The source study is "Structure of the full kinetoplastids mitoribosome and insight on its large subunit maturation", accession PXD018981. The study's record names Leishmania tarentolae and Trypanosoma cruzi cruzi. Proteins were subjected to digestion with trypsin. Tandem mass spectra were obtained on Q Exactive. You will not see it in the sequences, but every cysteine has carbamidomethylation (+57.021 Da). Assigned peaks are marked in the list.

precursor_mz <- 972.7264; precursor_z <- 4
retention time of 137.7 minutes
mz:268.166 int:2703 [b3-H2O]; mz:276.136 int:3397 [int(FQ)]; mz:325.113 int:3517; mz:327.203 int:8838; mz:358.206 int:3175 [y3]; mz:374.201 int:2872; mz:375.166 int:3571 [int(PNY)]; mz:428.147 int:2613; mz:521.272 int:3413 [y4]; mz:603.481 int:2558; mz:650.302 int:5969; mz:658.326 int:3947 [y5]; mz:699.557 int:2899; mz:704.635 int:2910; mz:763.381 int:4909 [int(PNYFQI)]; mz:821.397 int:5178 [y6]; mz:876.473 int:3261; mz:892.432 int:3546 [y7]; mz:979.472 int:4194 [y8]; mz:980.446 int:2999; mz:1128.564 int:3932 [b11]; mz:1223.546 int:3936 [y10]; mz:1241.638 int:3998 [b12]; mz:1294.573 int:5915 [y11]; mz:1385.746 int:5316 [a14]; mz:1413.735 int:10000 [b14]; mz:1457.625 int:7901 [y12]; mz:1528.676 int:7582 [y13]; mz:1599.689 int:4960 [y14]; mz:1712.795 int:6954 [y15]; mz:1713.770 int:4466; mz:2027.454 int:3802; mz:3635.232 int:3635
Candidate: ATLNADGLRESLTAPNYFQILAAYADESAYHYNPK (confidence 90%)
Modifications: none | Molecular formula: C175H259N45O56 | Explained intensity: 66% | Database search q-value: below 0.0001 | Source protein: Uncharacterized protein (LtaPh_2409100, A0A640KI98) | Measured neutral mass: 3886.876 Da | Order not shown by the fragments: A1-S11, T13-A14, P15-I20, D26-E27, N33-K35